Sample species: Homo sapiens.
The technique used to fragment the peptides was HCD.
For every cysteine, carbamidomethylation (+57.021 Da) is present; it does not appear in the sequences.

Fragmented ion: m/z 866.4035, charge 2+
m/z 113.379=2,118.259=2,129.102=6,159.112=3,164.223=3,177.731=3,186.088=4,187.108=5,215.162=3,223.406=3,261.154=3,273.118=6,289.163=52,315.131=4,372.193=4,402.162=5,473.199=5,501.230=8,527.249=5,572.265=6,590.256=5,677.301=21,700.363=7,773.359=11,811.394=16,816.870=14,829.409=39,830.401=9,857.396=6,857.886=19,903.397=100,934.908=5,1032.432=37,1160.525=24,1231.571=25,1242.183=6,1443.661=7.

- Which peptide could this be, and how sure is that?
  VSGQEAKEPESWDGGR (99%)

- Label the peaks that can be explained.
  903.40 (y8) | 289.16 (y3) | 829.41 (b8) | 1032.43 (y9) | 1231.57 (y11) | 1160.53 (y10) | 677.30 (y6) | 857.89 (precursor-NH3++) | 811.39 (b8-H2O) | 816.87 (y15++) | 773.36 (y14++) | 501.23 (b5) | 1443.66 (b13) | 700.36 (b7) | 857.40 (precursor-H2O++) | 273.12 (SGQ internal) | 572.27 (b6) | 187.11 (b2) | 402.16 (SGQE internal) | 372.19 (b4) | 315.13 (GQE internal) | 186.09 (GQ internal) | 159.11 (a2)

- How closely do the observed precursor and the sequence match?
  Using the theoretical m/z of 866.4003, one obtains an error of +3.7 ppm.